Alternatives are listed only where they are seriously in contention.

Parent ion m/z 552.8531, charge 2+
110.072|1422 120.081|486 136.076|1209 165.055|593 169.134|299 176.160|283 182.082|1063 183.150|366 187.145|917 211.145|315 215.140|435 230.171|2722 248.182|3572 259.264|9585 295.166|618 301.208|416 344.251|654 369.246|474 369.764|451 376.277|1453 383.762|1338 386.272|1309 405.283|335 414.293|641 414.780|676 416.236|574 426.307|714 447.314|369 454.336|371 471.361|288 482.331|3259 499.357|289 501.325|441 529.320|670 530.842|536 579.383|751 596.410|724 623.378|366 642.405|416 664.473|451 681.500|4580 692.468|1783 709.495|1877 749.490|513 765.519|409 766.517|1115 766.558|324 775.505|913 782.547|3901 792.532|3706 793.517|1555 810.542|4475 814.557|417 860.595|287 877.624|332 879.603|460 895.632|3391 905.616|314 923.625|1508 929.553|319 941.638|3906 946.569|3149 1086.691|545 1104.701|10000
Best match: (+229.16)-RLPLTLY
Est. probability: 99%
Mods: a TMT 6/10/11-plex tag on the N-terminus; Formula: C50[13C]4H90N11[15N]O12; Monoisotopic mass: 1103.6906 Da; Matched intensity: 54%; Bond coverage: 6 of 6; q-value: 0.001; Protein: Proline--tRNA ligase (proS, O31755); Residues: 127-133; Precursor neutral mass: 1103.692 Da; Cleavage: one end was not made by the enzyme
Peak labels:
110.072|1422(?) 120.081|486(?) 136.076|1209(Y immonium) 165.055|593(?) 169.134|299(?) 176.160|283(?) 182.082|1063(y1) 183.150|366(?) 187.145|917(?) 211.145|315(?) 215.140|435(?) 230.171|2722(tag ion) 248.182|3572(?) 259.264|9585(?) 295.166|618(y2) 301.208|416(?) 344.251|654(?) 369.246|474(?) 369.764|451(?) 376.277|1453(?) 383.762|1338(?) 386.272|1309(b1) 405.283|335(?) 414.293|641(?) 414.780|676(?) 416.236|574(?) 426.307|714(?) 447.314|369(?) 454.336|371(?) 471.361|288(a2) 482.331|3259(b2-NH3) 499.357|289(b2) 501.325|441(?) 529.320|670(?) 530.842|536(?) 579.383|751(b3-NH3) 596.410|724(b3) 623.378|366(?) 642.405|416(?) 664.473|451(?) 681.500|4580(a4) 692.468|1783(b4-NH3) 709.495|1877(b4) 749.490|513(?) 765.519|409(?) 766.517|1115(?) 766.558|324(?) 775.505|913(?) 782.547|3901(a5) 792.532|3706(b5-H2O) 793.517|1555(b5-NH3) 810.542|4475(b5) 814.557|417(?) 860.595|287(?) 877.624|332(?) 879.603|460(?) 895.632|3391(a6) 905.616|314(b6-H2O) 923.625|1508(b6) 929.553|319(?) 941.638|3906(?) 946.569|3149(?) 1086.691|545(?) 1104.701|10000(p)

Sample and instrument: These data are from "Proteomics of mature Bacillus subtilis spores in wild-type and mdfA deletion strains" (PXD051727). The sample was prepared from Bacillus subtilis PY79. Conditions of this sample: strain: PY79; material: mature spores; extract: high pH reversed-phase peptide fraction; fraction: 7. Cleaved with trypsin. Recorded on Orbitrap Fusion.